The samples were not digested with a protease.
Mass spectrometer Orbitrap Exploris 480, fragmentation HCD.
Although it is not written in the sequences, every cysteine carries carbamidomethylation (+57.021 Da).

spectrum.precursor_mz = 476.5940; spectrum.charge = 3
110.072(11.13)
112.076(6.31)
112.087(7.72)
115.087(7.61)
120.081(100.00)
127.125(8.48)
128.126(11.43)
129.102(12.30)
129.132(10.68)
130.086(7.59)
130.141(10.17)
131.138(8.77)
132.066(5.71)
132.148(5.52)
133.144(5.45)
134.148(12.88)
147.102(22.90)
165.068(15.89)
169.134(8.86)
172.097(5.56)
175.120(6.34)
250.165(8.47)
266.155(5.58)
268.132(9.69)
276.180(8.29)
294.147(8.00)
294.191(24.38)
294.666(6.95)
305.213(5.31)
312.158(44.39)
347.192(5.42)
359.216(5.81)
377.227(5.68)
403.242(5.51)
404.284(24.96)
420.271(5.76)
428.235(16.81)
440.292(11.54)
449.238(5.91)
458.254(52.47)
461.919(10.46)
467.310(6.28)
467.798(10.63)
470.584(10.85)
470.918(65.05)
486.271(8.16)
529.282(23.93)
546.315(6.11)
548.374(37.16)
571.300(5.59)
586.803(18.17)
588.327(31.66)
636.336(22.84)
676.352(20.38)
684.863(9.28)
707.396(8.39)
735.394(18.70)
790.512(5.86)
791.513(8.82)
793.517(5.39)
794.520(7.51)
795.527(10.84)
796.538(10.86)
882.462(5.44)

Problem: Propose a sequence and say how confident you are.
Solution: RVFQGFFTGRGR
P(correct): 0.99

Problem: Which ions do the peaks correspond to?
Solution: 120.081 -> b2-NH3++, 470.918 -> precursor-NH3+++, 588.327 -> b5, 529.282 -> y5-NH3, 636.336 -> y11++, 676.352 -> y6-NH3, 735.394 -> b6, 586.803 -> y10++, 428.235 -> y4-NH3, 470.584 -> precursor-H2O+++, 707.396 -> a6, 112.087 -> R-NH3 immonium, 294.666 -> b5++, 175.120 -> y1, 546.315 -> y5, 449.238 -> y8++, 571.300 -> b5-NH3, 266.155 -> b4++, 403.242 -> b3, 882.462 -> b7, 347.192 -> y6++

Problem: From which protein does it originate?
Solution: Kinesin-like protein KIF20A (KIF20A, O95235), residues 466 to 477.

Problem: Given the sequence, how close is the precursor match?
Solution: Against the calculated m/z of 476.5933, the error is +1.4 ppm.

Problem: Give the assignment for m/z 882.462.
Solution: The signal at m/z 882.462 corresponds to b7, namely the first 7 residues (RVFQGFF), charge 1+.

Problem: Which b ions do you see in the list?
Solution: b3, b4, b5, b6 and b7.